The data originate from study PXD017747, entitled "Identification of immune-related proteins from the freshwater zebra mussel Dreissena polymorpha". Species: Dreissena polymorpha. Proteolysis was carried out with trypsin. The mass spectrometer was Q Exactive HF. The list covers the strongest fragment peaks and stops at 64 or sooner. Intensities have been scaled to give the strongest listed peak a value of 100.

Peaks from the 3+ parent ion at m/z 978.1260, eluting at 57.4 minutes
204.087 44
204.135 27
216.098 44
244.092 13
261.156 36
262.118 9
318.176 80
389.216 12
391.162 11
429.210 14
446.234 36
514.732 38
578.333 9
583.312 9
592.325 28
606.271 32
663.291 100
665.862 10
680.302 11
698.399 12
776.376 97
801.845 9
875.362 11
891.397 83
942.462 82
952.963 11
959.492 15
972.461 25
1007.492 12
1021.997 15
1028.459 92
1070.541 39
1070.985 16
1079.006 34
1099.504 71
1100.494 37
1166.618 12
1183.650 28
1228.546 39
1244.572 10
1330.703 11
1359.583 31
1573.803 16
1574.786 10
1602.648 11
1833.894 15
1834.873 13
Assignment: NTNVLREDKIFNEMEAHDLGC[Carbamidomethyl]GAGGGK
Reliability: very strong
Precursor mass error: -1.4 ppm; Intensity explained: 87%; Bonds covered: 20 of 26; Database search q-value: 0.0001; Precursor neutral mass: 2931.356 Da
Marked peaks:
y2 204.135
y3 261.156
y4 318.176
y5 389.216
y6 446.234
y7 606.271
y8 663.291
y9 776.376
y10 891.397
y11 1028.459
y11^2+ 514.732
y12 1099.504
y13 1228.546
y14 1359.583
y14^2+ 680.302
y16 1602.648
y16^2+ 801.845
y17^2+ 875.362
b2 216.098
b4 429.210
b6 698.399
b8 942.462
b9 1070.541
b10 1183.650
b10^2+ 592.325
b11 1330.703
b11^2+ 665.862
b13 1573.803
b15 1833.894
b16^2+ 952.963
b18^2+ 1079.006
b10-NH3 1166.618
b10-H2O^2+ 583.312
p-NH3^3+ 972.461
int(NE) 244.092
int(FN) 262.118
int(FNE) 391.162